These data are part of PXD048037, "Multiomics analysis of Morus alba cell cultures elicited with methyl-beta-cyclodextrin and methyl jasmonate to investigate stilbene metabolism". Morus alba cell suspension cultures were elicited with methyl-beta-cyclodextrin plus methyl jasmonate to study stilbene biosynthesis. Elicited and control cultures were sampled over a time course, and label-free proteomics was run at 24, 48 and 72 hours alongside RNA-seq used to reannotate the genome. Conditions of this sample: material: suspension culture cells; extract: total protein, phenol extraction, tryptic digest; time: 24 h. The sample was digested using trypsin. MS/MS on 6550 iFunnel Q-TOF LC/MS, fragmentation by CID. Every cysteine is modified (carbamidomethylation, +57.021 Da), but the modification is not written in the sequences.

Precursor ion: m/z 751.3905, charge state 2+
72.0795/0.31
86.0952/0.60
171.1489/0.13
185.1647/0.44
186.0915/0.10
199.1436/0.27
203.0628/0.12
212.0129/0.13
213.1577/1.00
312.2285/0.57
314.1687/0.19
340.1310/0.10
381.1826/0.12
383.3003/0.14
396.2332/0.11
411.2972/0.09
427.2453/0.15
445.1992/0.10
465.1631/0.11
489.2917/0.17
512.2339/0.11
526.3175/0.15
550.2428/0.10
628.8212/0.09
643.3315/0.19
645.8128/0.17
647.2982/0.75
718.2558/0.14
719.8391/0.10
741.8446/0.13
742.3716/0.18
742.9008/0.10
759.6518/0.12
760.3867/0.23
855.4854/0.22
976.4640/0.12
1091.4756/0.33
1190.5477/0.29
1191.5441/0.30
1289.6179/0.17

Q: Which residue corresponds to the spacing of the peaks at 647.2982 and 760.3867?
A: The two peaks differ by 113.0885; this matches leucine or isoleucine (L/I), residue mass 113.0841.

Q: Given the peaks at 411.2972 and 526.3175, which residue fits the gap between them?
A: The distance between the peaks is 115.0203, which fits the residue mass of aspartate (D), 115.0269.

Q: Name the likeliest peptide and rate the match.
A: IVVVDSELPGSGSDK (confidence 99%)

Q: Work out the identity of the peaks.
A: 550.2428 (y6) | 647.2982 (y7 +P) | 760.3867 (y8 +L) | 976.4640 (y10 +SE) | 1091.4756 (y11 +D) | 1190.5477 (y12 +V) | 1289.6179 (y13 +V) | 213.1577 (b2 +IV) | 312.2285 (b3 +V) | 411.2972 (b4 +V) | 526.3175 (b5 +D) | 855.4854 (b8 +SEL) | 185.1647 (a2) | 383.3003 (a4) | 742.3716 (precursor-H2O 2+) | 171.1489 (internal VV-CO) | 199.1436 (internal VV) | 314.1687 (internal VVD) | 72.0795 (V immonium) | 86.0952 (L/I immonium) | 1191.5441 (y12 isotope)